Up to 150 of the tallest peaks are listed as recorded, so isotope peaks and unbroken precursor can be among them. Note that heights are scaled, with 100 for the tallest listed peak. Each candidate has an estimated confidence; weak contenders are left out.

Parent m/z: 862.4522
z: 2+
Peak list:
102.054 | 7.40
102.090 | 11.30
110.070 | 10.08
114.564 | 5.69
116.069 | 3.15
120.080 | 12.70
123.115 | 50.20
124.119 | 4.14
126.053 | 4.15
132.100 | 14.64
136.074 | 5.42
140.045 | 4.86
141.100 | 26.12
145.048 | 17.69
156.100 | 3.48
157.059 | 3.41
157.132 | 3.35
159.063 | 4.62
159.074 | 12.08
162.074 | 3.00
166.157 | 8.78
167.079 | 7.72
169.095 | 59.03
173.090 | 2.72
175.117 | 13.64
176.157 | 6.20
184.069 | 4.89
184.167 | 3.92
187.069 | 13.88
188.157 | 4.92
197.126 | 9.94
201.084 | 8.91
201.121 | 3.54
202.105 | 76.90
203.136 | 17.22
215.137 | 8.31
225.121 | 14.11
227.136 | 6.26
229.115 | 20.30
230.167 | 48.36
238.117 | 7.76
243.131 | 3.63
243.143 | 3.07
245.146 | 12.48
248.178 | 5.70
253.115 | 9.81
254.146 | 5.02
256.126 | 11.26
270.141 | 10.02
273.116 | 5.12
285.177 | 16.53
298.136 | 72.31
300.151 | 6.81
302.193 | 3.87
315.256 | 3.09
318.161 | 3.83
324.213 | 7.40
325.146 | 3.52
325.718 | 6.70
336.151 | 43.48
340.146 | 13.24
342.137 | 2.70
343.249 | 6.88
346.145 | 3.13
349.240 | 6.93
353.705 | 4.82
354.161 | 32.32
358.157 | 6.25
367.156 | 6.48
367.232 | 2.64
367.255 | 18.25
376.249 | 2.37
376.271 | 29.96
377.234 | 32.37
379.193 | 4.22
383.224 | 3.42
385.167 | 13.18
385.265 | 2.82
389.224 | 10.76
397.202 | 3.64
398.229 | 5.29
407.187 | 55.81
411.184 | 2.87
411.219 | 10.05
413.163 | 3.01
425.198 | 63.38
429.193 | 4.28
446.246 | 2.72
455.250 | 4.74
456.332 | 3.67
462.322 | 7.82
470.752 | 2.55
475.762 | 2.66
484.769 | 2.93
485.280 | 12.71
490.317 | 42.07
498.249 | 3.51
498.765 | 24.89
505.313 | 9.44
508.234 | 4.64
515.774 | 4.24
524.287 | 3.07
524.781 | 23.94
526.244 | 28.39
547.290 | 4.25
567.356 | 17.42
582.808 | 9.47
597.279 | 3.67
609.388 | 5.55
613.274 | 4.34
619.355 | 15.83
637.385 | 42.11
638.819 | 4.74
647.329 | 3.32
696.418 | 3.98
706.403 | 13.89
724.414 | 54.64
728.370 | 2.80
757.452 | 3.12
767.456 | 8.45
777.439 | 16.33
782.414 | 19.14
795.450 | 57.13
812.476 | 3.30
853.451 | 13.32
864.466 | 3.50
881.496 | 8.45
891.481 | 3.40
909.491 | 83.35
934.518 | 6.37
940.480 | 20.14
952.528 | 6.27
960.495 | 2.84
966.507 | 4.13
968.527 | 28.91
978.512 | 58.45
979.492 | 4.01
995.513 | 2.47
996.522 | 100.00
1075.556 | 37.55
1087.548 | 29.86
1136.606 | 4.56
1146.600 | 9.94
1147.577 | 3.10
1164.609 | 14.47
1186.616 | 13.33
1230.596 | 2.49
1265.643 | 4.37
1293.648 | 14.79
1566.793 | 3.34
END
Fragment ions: E immonium at 102.054, F immonium at 120.080, y1 at 132.100, y2 at 203.136, cleaved tag at 230.167, internal-SPA-H2O at 238.117, internal-SPA at 256.126, internal-SAN at 273.116, internal-PAE at 298.136, y3-H2O at 300.151, y3 at 318.161, internal-ELD-H2O at 340.146, a1 at 349.240, internal-ELD at 358.157, b1 at 377.234, internal-SPAE at 385.167, internal-PAEL at 411.219, internal-AELD at 429.193, a2 at 462.322, b2 at 490.317, internal-PAELD at 526.244, internal-PAELDA at 597.279, a3 at 609.388, b3 at 637.385, a4 at 696.418, b4-H2O at 706.403, b4 at 724.414, y7 at 728.370, a5 at 767.456, b5-H2O at 777.439, b5 at 795.450, a6 at 881.496, b6-H2O at 891.481, b6 at 909.491, a7 at 968.527, b7-H2O at 978.512, b7-NH3 at 979.492, b7 at 996.522, b8-H2O at 1075.556, b9-H2O at 1146.600, b9-NH3 at 1147.577, b9 at 1164.609, b10 at 1293.648
Suggested sequence: (tmt)-FIFSANSPAELDAL
Assignment confidence: 99%
Other candidates: none found
Mods: a TMT 6/10/11-plex tag on the N-terminus | Theoretical neutral mass: 1722.9031 Da | Cleavages seen: 12 of 13 | Order not shown by the fragments: P8-A9

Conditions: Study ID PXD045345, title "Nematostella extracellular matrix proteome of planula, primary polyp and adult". The sample was taken from Nematostella vectensis. Recorded for this sample: material: decellularized mesoglea (extracellular matrix). Protease: trypsin. Acquisition instrument: Q Exactive.